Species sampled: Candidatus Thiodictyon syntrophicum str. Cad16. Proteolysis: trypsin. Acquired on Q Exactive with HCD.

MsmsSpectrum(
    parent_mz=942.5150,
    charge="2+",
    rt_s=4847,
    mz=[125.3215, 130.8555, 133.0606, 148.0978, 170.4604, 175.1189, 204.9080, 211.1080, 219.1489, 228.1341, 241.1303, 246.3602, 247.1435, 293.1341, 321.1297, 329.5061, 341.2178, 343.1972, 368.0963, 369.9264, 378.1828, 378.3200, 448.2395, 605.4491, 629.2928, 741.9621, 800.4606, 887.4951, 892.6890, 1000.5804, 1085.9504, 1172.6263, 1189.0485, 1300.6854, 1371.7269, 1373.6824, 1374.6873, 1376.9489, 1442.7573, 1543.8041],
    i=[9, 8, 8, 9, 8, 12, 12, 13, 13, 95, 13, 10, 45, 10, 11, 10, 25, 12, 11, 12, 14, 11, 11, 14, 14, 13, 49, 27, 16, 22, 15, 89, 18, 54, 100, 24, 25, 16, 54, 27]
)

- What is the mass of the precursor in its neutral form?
  1883.015 Da, where the mass equals 2 times (m/z − 1.00728).

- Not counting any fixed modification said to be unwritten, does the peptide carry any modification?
  The answer is no.

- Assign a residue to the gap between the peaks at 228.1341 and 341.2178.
  They sit 113.0837 apart, and that matches leucine or isoleucine (L/I) (residue mass 113.0841).

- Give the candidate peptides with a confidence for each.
  1. VQLTAAQGDLSGAAALLER	99%

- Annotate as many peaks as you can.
  175.1189 [y1], 211.1080 [b2-NH3], 228.1341 [b2], 341.2178 [b3], 343.1972 [internal-QLT], 800.4606 [y8], 887.4951 [y9], 1000.5804 [y10], 1172.6263 [y12], 1300.6854 [y13], 1371.7269 [y14], 1442.7573 [y15], 1543.8041 [y16]

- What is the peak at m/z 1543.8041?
  The annotation at m/z 1543.8041 is y16, which stands for the last 16 residues (TAAQGDLSGAAALLER), charge 1+.

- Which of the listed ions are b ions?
  b2 and b3.

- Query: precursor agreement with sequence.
  The theoretical m/z is 942.5129, which gives an error of +2.2 ppm.